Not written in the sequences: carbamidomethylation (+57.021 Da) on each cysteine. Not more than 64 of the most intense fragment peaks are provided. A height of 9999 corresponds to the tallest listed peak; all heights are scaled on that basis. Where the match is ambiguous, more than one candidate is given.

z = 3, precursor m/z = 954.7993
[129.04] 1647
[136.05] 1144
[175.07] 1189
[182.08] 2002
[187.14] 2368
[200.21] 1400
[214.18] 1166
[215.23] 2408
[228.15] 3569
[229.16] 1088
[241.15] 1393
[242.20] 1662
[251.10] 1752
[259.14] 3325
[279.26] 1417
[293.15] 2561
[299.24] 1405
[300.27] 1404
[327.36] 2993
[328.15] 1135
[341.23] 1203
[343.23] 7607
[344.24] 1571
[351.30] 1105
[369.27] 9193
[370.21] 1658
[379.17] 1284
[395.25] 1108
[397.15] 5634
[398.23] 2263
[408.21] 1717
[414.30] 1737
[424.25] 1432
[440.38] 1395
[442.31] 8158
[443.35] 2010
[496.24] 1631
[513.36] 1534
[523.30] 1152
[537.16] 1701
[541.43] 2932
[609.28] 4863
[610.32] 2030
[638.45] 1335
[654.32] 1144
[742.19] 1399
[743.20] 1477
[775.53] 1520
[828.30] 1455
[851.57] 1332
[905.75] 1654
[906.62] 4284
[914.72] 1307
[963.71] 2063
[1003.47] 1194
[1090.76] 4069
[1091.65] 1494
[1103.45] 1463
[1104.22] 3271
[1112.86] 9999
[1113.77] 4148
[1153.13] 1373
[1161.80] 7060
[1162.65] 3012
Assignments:
  175.07 y1
  369.27 y3
  279.26 y5²⁺
  963.71 y18²⁺
  1161.80 y22²⁺
  215.23 b2
  343.23 b3
  442.31 b4
  541.43 b5
  638.45 b6
  424.25 b4-H2O
  523.30 b5-H2O
  187.14 a2
  414.30 a4
  513.36 a5
  914.72 y18-H3PO4²⁺ or y17²⁺
  1112.86 y21²⁺ or y22-H3PO4²⁺
  370.21 y3 isotope
  443.35 b4 isotope
Candidate peptides:
* TLQVVPPSDPDPLLAS[+79.9663]WHGGTGTSPPR [50%]
* TLQVVPPSDPDPLLASWHGGTGTS[+79.9663]PPR [25%]
* TLQVVPPSDPDPLLASWHGGT[+79.9663]GTSPPR [5%]
* TLQVVPPSDPDPLLASWHGGTGT[+79.9663]SPPR [5%]
These differ only in where the modification sits.
Species: Homo sapiens
Measured neutral mass: 2861.376 Da

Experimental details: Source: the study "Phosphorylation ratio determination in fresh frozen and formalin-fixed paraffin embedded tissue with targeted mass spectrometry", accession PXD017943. The biological source of the sample is Homo sapiens. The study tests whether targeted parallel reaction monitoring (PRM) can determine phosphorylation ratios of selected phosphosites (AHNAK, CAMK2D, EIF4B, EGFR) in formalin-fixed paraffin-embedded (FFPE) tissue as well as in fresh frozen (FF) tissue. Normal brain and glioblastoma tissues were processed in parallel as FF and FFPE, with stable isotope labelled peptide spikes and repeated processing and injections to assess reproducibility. Recorded for this sample: material: fresh frozen brain tissue; clinical group: normal brain. Instrument: Orbitrap Fusion Lumos. Fragment m/z values are accurate only to about 0.5.